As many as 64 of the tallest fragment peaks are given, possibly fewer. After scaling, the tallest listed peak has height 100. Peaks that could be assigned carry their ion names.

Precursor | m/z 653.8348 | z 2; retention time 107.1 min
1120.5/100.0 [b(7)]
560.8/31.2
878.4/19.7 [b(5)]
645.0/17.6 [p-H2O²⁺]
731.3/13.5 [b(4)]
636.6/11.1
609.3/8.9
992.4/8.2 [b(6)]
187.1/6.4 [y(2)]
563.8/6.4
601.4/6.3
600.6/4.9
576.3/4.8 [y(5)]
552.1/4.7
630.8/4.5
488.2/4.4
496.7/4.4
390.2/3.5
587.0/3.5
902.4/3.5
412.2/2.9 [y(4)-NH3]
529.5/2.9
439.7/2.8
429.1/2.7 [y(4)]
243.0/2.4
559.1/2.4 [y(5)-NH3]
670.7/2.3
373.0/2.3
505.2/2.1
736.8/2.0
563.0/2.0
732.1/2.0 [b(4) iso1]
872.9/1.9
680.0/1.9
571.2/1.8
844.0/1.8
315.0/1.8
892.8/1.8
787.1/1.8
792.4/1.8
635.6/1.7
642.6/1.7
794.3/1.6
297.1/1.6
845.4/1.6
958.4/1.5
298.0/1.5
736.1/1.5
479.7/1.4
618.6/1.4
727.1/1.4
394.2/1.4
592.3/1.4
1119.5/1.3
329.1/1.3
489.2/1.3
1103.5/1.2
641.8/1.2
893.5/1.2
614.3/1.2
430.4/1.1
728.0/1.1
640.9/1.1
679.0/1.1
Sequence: (+229.16)-VDTWFNQPA
Confidence: very high
Alternative assignments: nothing close
Modifications: a TMT 6/10/11-plex tag on the N-terminus; Molecular formula: C58[13C]4H88N13[15N]O17; Calculated mass: 1305.6556 Da; Precursor error: -0.5 ppm; Bonds covered: 4 of 8; Species: Mus musculus; Observed mass: 1305.655 Da; Order not shown by the fragments: V1-W4, P8-A9

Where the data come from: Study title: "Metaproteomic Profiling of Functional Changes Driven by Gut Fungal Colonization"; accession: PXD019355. The sample comes from Mus musculus. Sample details: material: jejunal tissue. The protein sample was treated with trypsin for digestion. Instrument: Orbitrap Fusion Lumos; fragmentation: CID. The fragment scans are low resolution (about ±0.5 m/z).